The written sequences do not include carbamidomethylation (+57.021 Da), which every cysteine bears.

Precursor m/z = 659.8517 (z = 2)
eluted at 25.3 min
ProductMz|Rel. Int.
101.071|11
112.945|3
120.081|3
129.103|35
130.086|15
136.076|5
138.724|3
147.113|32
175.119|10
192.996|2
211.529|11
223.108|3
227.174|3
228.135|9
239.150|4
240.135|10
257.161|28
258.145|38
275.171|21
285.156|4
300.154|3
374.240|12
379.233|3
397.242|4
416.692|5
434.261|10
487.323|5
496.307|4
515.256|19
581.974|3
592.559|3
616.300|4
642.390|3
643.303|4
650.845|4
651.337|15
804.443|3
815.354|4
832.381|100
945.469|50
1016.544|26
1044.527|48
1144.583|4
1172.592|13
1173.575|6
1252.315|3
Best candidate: RSVGDTTDIVQK [almost certain, 99%]
Molecular formula: C54H95N17O21; Explained intensity: 78%; Bond coverage: 6 of 11; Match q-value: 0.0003; Protein match: Histidine--tRNA ligase (hisS, Q183H5); Protein positions: 52-63; Neutral mass: 1317.689 Da
Interpreted peaks: 101.07 = immonium Q | 129.10 = y1-H2O+ | 130.09 = y1-NH3+ | 147.11 = y1+ | 228.14 = VQ internal | 257.16 = y2-H2O+ | 258.15 = y2-NH3+ | 275.17 = y2+ | 374.24 = y3+ | 416.69 = b8++ | 487.32 = y4+ | 515.26 = b5+ | 616.30 = b6+ | 650.85 = precursor-H2O++ | 651.34 = precursor-NH3++ | 804.44 = y7+ | 815.35 = b8-NH3+ | 832.38 = b8+ | 945.47 = b9+ | 1044.53 = b10+ | 1144.58 = y11-H2O+ | 1172.59 = b11+

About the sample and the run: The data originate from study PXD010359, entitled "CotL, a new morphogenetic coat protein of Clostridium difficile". The origin of the sample is Clostridioides difficile 630. The sample: strain: 630; material: spores; extract: total spore proteins, urea 8 M. The digest was prepared with trypsin. How were the spectra acquired? On Q Exactive HF, using HCD.